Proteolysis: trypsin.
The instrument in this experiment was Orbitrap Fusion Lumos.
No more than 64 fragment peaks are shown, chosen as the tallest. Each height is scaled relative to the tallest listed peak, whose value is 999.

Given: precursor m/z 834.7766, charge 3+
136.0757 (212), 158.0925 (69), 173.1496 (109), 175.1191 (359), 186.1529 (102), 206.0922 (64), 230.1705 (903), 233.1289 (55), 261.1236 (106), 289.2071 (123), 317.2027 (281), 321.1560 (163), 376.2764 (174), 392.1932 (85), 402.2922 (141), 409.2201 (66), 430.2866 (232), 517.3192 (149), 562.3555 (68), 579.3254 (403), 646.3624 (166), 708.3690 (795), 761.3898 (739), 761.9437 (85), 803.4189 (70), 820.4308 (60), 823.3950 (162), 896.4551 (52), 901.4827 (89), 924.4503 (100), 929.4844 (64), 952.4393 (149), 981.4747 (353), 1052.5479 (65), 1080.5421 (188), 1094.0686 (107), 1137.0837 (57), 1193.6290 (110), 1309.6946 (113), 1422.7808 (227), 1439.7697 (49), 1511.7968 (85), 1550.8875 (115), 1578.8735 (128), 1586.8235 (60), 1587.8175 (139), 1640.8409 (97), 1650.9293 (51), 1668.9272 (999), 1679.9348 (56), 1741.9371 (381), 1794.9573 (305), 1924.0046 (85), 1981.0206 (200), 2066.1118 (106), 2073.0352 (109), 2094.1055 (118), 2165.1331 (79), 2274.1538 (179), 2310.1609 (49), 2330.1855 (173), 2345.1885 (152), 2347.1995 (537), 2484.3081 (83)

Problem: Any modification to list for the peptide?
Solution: Yes, namely a TMT 6/10/11-plex tag on the N-terminus and a TMT 6/10/11-plex tag on K10.

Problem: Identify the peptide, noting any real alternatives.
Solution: [+229.1629]-SLSEDYGVLK[+229.1629]EDEGIAYR (near certain, 99%)

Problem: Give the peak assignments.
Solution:
mz,ion
230.1705,tag ion
708.3690,y6
761.3898,b5
579.3254,y5
1741.9371,y13
175.1191,y1
981.4747,b7
1794.9573,b12
317.2027,b1
430.2866,b2
1422.7808,y10
136.0757,Imm-Y
1981.0206,b14
1080.5421,b8
646.3624,b4
321.1560,y2-NH3
823.3950,y7
517.3192,b3
952.4393,y8
402.2922,a2
1578.8735,y12
289.2071,a1
2094.1055,b15
1550.8875,b10
1309.6946,y9
1193.6290,b9
2073.0352,y16
2066.1118,a15
924.4503,b6
1924.0046,b13
392.1932,y3-NH3
2165.1331,b16
158.0925,y1-NH3
409.2201,y3
1052.5479,a8
1679.9348,b11
896.4551,a6

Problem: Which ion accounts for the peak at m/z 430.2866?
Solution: The peak at m/z 430.2866 is b2: the first 2 residues (SL), charge 1+.

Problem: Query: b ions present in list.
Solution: b1, b2, b3, b4, b5, b6, b7, b8, b9, b10, b11, b12, b13, b14, b15 and b16.

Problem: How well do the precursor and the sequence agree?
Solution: The m/z calculates to 834.7758, so the error is +1.0 ppm.